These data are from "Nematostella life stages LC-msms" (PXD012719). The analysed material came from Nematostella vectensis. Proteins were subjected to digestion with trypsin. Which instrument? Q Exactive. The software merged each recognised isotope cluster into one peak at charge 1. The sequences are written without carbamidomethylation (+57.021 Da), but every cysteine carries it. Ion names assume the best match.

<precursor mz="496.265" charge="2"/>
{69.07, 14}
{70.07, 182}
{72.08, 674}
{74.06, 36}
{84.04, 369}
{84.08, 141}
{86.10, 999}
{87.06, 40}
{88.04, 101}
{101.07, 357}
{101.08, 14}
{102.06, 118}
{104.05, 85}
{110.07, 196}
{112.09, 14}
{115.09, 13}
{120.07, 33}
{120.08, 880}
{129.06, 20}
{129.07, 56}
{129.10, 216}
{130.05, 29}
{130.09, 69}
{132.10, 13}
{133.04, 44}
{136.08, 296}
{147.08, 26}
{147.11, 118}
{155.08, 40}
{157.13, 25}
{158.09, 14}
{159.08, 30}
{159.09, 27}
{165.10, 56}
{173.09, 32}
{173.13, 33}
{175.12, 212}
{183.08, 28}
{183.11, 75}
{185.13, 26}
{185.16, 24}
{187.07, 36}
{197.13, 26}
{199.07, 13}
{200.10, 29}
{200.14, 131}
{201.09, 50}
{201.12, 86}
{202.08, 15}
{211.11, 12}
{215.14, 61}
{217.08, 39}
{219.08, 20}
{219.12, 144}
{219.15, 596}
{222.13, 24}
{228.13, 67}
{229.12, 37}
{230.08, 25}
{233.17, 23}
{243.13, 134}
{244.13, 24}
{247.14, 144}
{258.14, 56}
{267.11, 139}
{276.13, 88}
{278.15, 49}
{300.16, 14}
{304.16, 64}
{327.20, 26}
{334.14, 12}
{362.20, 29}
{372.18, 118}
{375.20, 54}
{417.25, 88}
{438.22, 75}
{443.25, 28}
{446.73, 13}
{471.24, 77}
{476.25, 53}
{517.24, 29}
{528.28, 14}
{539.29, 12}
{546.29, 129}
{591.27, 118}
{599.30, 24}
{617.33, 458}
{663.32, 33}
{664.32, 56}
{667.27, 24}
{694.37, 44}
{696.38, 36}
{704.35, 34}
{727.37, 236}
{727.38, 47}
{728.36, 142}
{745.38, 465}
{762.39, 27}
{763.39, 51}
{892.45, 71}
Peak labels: {"y(1) +R": 175.12, "y(2) +E": 304.16, "y(3) +L": 417.25, "y(4) +E": 546.29, "y(5) +A": 617.33, "y(6) +Q": 745.38, "y(7) +F": 892.45, "y(7) 2+": 446.73, "b(2) +VF": 247.14, "b(3) +Q": 375.20, "y(1)-NH3": 158.09, "y(4)-H2O": 528.28, "y(6)-H2O": 727.37, "y(6)-NH3": 728.36, "y(7)-NH3 2+": 438.22, "a(2)": 219.15, "int AE-CO": 173.09, "int AE-H2O": 183.08, "int QA": 200.10, "int AE": 201.09, "int EL-CO": 215.14, "int EL": 243.13, "int FQ": 276.13, "int ELE": 372.18, "immonium V": 72.08, "immonium E-H2O": 84.04, "immonium L/I": 86.10, "immonium Q": 101.07, "immonium E": 102.06, "immonium R-NH3": 112.09, "immonium F": 120.08}
Candidates:
  VFQAELER (almost certain)
Calculated mass: 990.5134 Da | Matched intensity: 64% | Backbone bonds with an ion: 7 of 7 | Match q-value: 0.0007 | From protein: Calponin-homology (CH) domain-containing protein (NEMVEDRAFT_v1g211305, A7SF38)